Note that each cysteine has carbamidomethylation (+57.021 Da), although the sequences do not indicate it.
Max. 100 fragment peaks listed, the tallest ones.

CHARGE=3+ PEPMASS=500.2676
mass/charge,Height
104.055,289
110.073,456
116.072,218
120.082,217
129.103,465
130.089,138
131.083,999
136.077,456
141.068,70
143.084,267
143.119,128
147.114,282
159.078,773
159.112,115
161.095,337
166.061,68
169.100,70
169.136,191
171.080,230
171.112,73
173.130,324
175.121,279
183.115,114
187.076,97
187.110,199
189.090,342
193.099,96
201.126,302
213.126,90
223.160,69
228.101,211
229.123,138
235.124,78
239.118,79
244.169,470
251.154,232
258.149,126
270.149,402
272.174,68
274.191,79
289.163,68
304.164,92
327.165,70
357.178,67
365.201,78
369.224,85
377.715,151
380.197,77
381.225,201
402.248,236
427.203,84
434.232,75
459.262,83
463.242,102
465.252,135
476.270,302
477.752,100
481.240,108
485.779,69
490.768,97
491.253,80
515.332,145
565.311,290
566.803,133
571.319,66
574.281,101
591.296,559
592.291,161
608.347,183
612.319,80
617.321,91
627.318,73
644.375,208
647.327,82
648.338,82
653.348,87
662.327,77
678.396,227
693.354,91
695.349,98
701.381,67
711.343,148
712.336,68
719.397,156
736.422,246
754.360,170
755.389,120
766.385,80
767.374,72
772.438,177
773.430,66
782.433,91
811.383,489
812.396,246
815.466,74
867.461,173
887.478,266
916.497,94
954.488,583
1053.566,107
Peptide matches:
1. SAVSTVSMQNIHPK (high, 99%)
PTMs: none
Monoisotopic mass: 1497.7610 Da
Explained intensity: 33%
Backbone bonds with an ion: 10 of 13
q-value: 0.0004
Species: Homo sapiens
Order not shown by the fragments: S1-A2, S4-T5, N10-I11
Explained peaks: y1 = 147.11, y2 = 244.17, y3 = 381.23, y5 = 608.35, y6 = 736.42, y7 = 867.46, y7++ = 434.23, y8 = 954.49, y8++ = 477.75, y9 = 1053.57, b2 = 159.08, b3 = 258.15, y1-H2O = 129.10, y1-NH3 = 130.09, y6-NH3 = 719.40, y11-H2O++ = 612.32, b2-H2O = 141.07, b4-H2O = 327.17, a2 = 131.08, NIH internal = 365.20, Imm-M = 104.06, Imm-H = 110.07

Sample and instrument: Taxonomy: Homo sapiens. Digestion enzyme: trypsin. How were the spectra acquired? On Q Exactive, using HCD.